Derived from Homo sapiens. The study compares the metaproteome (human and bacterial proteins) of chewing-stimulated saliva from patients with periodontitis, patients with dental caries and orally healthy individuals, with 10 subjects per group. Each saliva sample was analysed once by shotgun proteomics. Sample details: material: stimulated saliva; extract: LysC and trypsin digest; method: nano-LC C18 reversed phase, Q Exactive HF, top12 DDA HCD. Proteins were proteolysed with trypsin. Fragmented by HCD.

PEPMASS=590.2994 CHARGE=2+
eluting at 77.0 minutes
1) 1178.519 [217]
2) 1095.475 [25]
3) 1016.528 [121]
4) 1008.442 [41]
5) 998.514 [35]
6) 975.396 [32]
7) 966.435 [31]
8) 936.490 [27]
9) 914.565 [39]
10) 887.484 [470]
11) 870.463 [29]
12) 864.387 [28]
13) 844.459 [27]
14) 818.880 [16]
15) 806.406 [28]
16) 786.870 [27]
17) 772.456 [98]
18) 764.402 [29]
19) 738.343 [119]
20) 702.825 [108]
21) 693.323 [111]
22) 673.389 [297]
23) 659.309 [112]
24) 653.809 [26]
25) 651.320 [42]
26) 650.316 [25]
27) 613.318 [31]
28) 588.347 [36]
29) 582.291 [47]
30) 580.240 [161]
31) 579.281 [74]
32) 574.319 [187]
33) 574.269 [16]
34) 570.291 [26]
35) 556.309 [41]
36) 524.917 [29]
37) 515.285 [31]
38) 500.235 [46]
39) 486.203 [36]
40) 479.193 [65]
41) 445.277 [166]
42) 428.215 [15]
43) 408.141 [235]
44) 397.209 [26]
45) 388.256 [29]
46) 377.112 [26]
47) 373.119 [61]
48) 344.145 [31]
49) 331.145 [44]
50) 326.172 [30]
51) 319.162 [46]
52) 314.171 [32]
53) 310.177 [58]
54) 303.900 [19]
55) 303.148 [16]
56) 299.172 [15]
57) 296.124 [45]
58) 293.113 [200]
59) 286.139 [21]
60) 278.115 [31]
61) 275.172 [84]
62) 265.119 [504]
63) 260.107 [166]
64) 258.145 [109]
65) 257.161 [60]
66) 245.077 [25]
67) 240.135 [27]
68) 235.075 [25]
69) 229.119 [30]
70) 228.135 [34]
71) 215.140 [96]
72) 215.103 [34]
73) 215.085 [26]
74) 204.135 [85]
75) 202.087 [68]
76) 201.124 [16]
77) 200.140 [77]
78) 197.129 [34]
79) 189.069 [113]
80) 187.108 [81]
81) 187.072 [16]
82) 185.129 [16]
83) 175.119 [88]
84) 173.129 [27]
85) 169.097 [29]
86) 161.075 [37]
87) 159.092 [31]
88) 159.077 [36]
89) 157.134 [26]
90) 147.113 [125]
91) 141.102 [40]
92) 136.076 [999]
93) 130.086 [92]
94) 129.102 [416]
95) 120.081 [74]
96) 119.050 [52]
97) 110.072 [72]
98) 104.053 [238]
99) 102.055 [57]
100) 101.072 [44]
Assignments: 101.072 = imm(Q), 102.055 = imm(E), 129.102 = y1-H2O, 130.086 = y1-NH3, 136.076 = imm(Y), 147.113 = y1, 159.077 = int. Q[+0.9840]G-CO, 187.072 = int. Q[+0.9840]G, 187.108 = int. DV-CO, 201.124 = int. VQ[+0.9840]-CO, 215.103 = int. DV, 229.119 = int. VQ[+0.9840], 245.077 = int. ED, 257.161 = y2-H2O, 258.145 = y2-NH3, 265.119 = a2, 275.172 = y2, 286.139 = int. VQ[+0.9840]G, 293.113 = b2, 299.172 = int. GLQ, 314.171 = int. DVV, 344.145 = int. EDV, 388.256 = y3, 408.141 = b3, 428.215 = int. Q[+0.9840]GLQ, 445.277 = y4, 574.319 = y5, 673.389 = y6, 772.456 = y7, 870.463 = y8-NH3, 887.484 = y8, 998.514 = y9-H2O, 1016.528 = y9
Assignment: YEDVVQ[+0.9840]GLQK, 99%
PTMs: deamidation on Q6; Molecular formula: C52H82N12O19; Error: +2.0 ppm; Cleavages seen: 9 of 9; From protein: Periplakin (PPL, O60437); Stretches of unproven order: none